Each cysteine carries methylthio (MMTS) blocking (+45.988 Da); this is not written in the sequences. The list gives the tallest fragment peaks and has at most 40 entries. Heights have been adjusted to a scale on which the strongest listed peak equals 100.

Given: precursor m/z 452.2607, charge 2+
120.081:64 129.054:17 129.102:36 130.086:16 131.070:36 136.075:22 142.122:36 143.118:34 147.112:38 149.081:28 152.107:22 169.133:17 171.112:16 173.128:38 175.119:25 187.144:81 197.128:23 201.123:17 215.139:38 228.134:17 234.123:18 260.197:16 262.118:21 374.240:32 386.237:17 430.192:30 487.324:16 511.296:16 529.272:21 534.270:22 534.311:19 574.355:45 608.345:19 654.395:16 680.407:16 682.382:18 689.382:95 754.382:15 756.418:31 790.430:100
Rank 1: LTDSLNIK (confidence 99%)
Chemical formula: C39H70N10O14
Precursor error: -0.5 ppm
Bonds covered: 7 of 7
Protein: Lysine--tRNA ligase (AXG93_1862s1350, A0A176W7Y4)
Species: Marchantia polymorpha
Observed mass: 902.507 Da
Cleavage: one end was not made by the enzyme
Order not shown by the fragments: none
Peak labels: {"129.10": "y1-H2O", "130.09": "y1-NH3", "147.11": "y1", "173.13": "int SL-CO", "187.14": "a2", "197.13": "b2-H2O", "201.12": "int SL", "215.14": "b2", "228.13": "int LN", "260.20": "y2", "374.24": "y3", "430.19": "int DSLN", "487.32": "y4", "574.36": "y5", "689.38": "y6", "790.43": "y7"}

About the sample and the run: Sample from Marchantia polymorpha. Proteins were subjected to digestion with trypsin. Setup: Orbitrap Exploris 480, HCD.